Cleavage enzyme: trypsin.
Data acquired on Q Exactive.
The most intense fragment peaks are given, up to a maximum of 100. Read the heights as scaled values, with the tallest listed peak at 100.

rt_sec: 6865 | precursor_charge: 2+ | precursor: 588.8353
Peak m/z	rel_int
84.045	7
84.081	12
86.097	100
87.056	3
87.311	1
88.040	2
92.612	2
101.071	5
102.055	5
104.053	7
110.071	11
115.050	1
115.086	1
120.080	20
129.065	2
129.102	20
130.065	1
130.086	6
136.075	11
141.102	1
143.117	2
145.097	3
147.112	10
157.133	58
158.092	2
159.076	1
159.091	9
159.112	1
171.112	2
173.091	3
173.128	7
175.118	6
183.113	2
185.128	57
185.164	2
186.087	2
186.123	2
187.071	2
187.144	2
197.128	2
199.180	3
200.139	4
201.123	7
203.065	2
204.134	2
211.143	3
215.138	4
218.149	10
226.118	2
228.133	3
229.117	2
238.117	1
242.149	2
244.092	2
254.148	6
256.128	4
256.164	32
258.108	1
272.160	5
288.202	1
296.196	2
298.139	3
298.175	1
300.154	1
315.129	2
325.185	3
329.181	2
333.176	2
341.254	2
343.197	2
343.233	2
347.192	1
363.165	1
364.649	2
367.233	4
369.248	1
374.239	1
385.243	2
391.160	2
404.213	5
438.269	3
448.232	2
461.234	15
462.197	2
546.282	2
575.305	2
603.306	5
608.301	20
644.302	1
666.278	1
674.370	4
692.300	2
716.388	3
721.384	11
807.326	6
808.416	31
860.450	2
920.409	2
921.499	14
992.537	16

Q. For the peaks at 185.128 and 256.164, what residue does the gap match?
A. The separation is 71.036, consistent with alanine (A) at residue mass 71.037.

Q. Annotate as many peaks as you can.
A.
imm. L/I 86.097
a(2) 157.133
b(2) 185.128
b(3) 256.164
y(8) 808.416
y(6) 608.301
y(1)-H2O 129.102
imm. F 120.080
y(10) 992.537
y(5) 461.234
y(9) 921.499
imm. K-NH3 84.081
y(7) 721.384
y(1) 147.112
y(2) 218.149
y(2)-NH3 201.123
imm. E-H2O 84.045
y(1)-NH3 130.086
internal ALS-H2O 254.148
imm. E 102.055
y(4) 404.213
internal ALS 272.160
y(2)-H2O 200.139
internal GG-CO 87.056
b(5)-H2O 438.269
internal FGGE 391.160
internal GGE 244.092
internal GGEA 315.129
a(4) 341.254
internal GE 187.071
y(3)-H2O 329.181
internal LALS 385.243
internal GEA 258.108
internal GE-CO 159.076
b(4) 369.248
internal GG 115.050
y(3) 347.192

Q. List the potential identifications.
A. ALALSLFGGEAK (prob. 0.99)

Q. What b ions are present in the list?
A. b2, b3 and b4.